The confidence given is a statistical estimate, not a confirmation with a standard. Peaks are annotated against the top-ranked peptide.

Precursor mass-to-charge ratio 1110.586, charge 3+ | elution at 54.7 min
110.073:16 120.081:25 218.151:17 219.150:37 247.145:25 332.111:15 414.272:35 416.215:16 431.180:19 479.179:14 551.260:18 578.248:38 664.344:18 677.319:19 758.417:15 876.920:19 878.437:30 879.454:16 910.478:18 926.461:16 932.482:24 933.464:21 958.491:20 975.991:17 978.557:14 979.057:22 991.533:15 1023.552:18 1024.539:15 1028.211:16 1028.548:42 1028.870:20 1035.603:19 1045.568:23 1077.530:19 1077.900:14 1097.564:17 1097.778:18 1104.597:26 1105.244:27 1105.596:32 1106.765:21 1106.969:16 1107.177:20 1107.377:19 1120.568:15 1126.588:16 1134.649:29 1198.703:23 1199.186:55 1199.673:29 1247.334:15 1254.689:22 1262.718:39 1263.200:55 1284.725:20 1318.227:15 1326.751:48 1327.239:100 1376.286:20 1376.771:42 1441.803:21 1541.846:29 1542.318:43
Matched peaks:
| m/z | ion |
|---|---|
| 120.081 | Imm-F |
| 218.151 | y2 |
| 219.150 | a2 |
| 247.145 | b2 |
| 332.111 | int SDE |
| 414.272 | y4 |
| 431.180 | int SDEV |
| 479.179 | int FSDE |
| 578.248 | b5 |
| 677.319 | b6 |
| 910.478 | y8 |
| 978.557 | y17++ |
| 979.057 | y17++ iso1 |
| 1023.552 | y9 |
| 1028.548 | y27+++ |
| 1104.597 | parent-H2O+++ |
| 1134.649 | y20++ |
| 1254.689 | y22-NH3++ |
| 1263.200 | y22++ |
| 1318.227 | y23-H2O++ |
| 1327.239 | y23++ |
| 1376.771 | y24++ |
| 1542.318 | y27++ |
Putative peptide: VFSDEVQQQ[+0.9840]AQLSTIRSFLKLYTTMPVAK, probability 0.65; VFSDEVQQ[+0.9840]QAQLSTIRSFLKLYTTMPVAK, probability 0.15; VFSDEVQ[+0.9840]QQAQLSTIRSFLKLYTTMPVAK, probability 0.05
The doubt is over which residue is modified.
Organism: Homo sapiens

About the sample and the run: Sample species: Homo sapiens. The digestion used trypsin. Precursors were fragmented using HCD.